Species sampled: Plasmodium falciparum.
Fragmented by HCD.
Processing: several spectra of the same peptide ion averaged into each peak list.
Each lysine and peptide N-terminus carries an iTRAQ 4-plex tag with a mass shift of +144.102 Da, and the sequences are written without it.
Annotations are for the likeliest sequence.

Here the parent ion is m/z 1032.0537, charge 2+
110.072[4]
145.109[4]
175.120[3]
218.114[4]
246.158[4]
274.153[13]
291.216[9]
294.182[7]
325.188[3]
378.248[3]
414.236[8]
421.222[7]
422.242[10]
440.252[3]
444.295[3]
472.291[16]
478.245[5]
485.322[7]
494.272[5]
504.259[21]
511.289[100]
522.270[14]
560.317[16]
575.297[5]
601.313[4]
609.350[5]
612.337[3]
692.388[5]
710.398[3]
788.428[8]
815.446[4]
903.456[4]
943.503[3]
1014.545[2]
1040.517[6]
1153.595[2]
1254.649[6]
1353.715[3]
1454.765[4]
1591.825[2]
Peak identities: 110.07 (imm H), 145.11 (whole tag), 175.12 (y1), 246.16 (a1), 274.15 (b1), 444.30 (a3), 472.29 (b3), 560.32 (y5), 609.35 (b4), 692.39 (b5-H2O), 710.40 (b5), 788.43 (y7), 903.46 (y8), 1040.52 (y9), 1153.60 (y10), 1254.65 (y11), 1353.72 (y12), 1454.77 (y13), 1591.83 (y14)
First choice: EVVHTVTLHDIDAINSR [99%]
Mods: only the fixed ones
Elemental formula: C86[13C]3H147N26[15N]O29
Monoisotopic mass: 2062.0929 Da
Residues the ladder does not order: I11-D12, A13-S16